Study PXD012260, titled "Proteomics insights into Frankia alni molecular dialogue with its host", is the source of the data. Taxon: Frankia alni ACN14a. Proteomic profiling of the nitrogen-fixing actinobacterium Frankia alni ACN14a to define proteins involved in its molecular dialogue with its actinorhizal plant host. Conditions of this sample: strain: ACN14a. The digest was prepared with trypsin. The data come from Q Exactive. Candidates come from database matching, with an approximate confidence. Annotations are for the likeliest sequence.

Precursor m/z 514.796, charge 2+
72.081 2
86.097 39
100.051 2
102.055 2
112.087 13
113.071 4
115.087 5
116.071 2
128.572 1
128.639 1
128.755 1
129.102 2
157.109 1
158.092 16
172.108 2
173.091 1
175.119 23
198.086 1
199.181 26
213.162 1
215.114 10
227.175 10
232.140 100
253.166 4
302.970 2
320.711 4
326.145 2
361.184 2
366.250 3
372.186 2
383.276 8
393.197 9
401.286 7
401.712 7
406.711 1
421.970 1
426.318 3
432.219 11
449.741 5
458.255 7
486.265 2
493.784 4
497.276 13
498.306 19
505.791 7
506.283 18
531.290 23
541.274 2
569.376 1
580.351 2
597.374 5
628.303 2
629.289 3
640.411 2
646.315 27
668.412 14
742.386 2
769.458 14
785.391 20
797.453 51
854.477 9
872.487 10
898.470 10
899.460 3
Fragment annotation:
* 175.119 = y1
* 232.140 = y2
* 361.184 = y3
* 432.219 = y4
* 531.290 = y5
* 646.315 = y6
* 401.712 = y7^2
* 458.255 = y8^2
* 227.175 = b2
* 383.276 = b3
* 498.306 = b4
* 597.374 = b5
* 668.412 = b6
* 797.453 = b7
* 854.477 = b8
* 157.109 = y1-H2O
* 158.092 = y1-NH3
* 215.114 = y2-NH3
* 628.303 = y6-H2O
* 629.289 = y6-NH3
* 785.391 = y7-NH3
* 393.197 = y7-NH3^2
* 898.470 = y8-NH3
* 449.741 = y8-NH3^2
* 366.250 = b3-NH3
* 580.351 = b5-NH3
* 199.181 = a2
* 569.376 = a5
* 640.411 = a6
* 769.458 = a7
* 505.791 = parent-H2O^2
* 506.283 = parent-NH3^2
* 72.081 = V immonium
* 86.097 = L/I immonium
* 102.055 = E immonium
* 112.087 = R-NH3 immonium
Possible sequences:
  LLRDVAEGR: secure
Formula: C43H77N15O14 | Calculated monoisotopic mass: 1027.5774 Da | Cleavages seen: 8 of 8 | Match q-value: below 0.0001 | Protein match: Acetate--CoA ligase (acs, Q0RDF8) | Protein positions: 656-664 | Measured neutral mass: 1027.577 Da